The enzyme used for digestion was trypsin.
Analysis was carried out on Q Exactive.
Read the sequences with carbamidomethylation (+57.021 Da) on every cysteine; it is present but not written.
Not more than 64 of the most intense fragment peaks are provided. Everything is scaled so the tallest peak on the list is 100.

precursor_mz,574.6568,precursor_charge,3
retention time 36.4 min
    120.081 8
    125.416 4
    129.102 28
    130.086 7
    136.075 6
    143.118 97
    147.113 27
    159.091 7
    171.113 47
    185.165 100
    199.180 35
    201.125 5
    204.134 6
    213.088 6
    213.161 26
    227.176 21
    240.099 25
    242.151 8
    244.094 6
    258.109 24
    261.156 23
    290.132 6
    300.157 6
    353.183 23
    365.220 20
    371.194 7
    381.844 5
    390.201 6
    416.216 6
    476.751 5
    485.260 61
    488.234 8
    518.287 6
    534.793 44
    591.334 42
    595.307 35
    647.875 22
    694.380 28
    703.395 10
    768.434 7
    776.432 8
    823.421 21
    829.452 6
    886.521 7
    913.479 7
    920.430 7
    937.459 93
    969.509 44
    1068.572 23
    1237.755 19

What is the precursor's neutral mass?
The calculation (m/z − 1.00728) × 3 returns 1720.949 Da.

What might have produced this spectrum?
GLEQLLVGGSHLKENK
Estimated confidence: 0.99
Other contenders: none

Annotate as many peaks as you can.
185.165 [internal-LV-CO], 143.118 [a2], 485.260 [y9++], 171.113 [b2], 534.793 [y10++], 969.509 [y9], 591.334 [y11++], 199.180 [internal-LL-CO], 129.102 [y1-H2O], 147.113 [y1], 213.161 [internal-LV], 240.099 [internal-EQ-H2O], 258.109 [internal-EQ], 261.156 [y2], 353.183 [internal-LEQ-H2O], 1068.572 [y10], 647.875 [y12++], 227.176 [internal-LL], 703.395 [y13-NH3++], 776.432 [y14++], 242.151 [internal-QL], 371.194 [internal-LEQ], 768.434 [y6], 130.086 [y1-NH3], 244.094 [internal-EN], 390.201 [y3], 300.157 [b3], 518.287 [y4], 476.751 [y9-NH3++]